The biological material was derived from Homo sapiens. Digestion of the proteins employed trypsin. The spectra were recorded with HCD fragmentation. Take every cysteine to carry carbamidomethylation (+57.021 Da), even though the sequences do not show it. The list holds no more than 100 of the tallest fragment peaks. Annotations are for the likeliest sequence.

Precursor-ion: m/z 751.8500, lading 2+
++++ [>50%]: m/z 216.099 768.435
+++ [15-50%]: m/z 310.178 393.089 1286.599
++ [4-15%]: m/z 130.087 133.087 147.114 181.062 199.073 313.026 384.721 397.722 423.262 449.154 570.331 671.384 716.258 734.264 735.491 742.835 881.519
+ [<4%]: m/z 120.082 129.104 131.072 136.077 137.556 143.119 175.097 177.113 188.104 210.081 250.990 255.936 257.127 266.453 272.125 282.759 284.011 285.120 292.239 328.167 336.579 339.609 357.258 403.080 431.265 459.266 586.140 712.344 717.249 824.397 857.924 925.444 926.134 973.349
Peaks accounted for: [(147.114, "y1"), (310.178, "y2"), (423.262, "y3"), (570.331, "y4"), (1286.599, "y10"), (734.264, "b6"), (129.104, "y1-H2O"), (130.087, "y1-NH3"), (199.073, "b2-H2O"), (716.258, "b6-H2O"), (717.249, "b6-NH3"), (742.835, "p-H2O²⁺"), (120.082, "imm F"), (136.077, "imm Y")]
First choice: N[Deamidated]TCEDIAQFLYK (confidence 0.60); NTCEDIAQ[Deamidated]FLYK (confidence 0.35)
Localization is not certain.
Species: Homo sapiens